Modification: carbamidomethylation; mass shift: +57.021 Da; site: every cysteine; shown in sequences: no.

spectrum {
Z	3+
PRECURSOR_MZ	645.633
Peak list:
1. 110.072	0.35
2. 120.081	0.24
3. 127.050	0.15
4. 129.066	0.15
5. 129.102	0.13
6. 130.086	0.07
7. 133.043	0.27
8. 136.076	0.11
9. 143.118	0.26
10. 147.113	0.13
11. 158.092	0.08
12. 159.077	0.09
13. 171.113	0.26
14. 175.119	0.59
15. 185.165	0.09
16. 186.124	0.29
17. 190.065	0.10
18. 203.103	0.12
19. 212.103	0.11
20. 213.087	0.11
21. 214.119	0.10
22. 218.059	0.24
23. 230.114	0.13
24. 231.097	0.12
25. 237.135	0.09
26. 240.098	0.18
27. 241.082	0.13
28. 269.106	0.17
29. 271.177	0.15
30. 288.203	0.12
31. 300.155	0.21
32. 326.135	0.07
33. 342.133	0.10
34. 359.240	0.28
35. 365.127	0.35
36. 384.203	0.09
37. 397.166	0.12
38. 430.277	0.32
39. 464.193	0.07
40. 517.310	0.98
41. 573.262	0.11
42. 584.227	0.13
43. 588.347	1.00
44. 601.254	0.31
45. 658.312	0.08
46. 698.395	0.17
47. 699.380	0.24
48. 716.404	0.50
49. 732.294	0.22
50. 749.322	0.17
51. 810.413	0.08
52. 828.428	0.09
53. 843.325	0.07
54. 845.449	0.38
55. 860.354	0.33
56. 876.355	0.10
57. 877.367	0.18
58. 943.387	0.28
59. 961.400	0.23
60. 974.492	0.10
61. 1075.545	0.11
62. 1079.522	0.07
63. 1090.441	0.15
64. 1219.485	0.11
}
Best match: CGFVHMQTEEQASAAIR
P(correct): 99%
Elemental formula: C80H127N25O27S2; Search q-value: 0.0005; Protein match: RNA-binding protein 4.1 isoform X1 (LOC118275408, A0A2H1V535); Protein positions: 40-56; Species: Spodoptera frugiperda; Residues whose order the peaks leave open: C1-G2
Peak identities: 175.12 -> y1 | 288.20 -> y2 | 359.24 -> y3 | 430.28 -> y4 | 517.31 -> y5 | 588.35 -> y6 | 716.40 -> y7 | 845.45 -> y8 | 974.49 -> y9 | 1075.55 -> y10 | 218.06 -> b2 | 365.13 -> b3 | 464.19 -> b4 | 601.25 -> b5 | 732.29 -> b6 | 860.35 -> b7 | 961.40 -> b8 | 1090.44 -> b9 | 1219.49 -> b10 | 158.09 -> y1-NH3 | 271.18 -> y2-NH3 | 698.40 -> y7-H2O | 699.38 -> y7-NH3 | 828.43 -> y8-NH3 | 843.33 -> b7-NH3 | 943.39 -> b8-H2O | 133.04 -> a1 | 190.07 -> a2 | 573.26 -> a5 | 159.08 -> AS internal | 203.10 -> TE-CO internal | 212.10 -> QT-H2O internal | 213.09 -> TE-H2O internal | 230.11 -> QT internal | 231.10 -> TE internal | 237.14 -> VH internal | 269.11 -> HM internal | 384.20 -> FVH internal | 397.17 -> HMQ internal | 110.07 -> imm. H | 120.08 -> imm. F

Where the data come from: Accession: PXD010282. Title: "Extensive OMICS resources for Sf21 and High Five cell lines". Species in the dataset: Spodoptera frugiperda and Trichoplusia ni. The sample: strain: Sf21; material: cells; extract: tryptic peptides, high pH reversed-phase prefractionated; method: MaxQuant Andromeda peak list, HCD FTMS. enzyme=trypsin. Processing: isotope clusters collapsed and converted to charge 1; other peaks left as measured.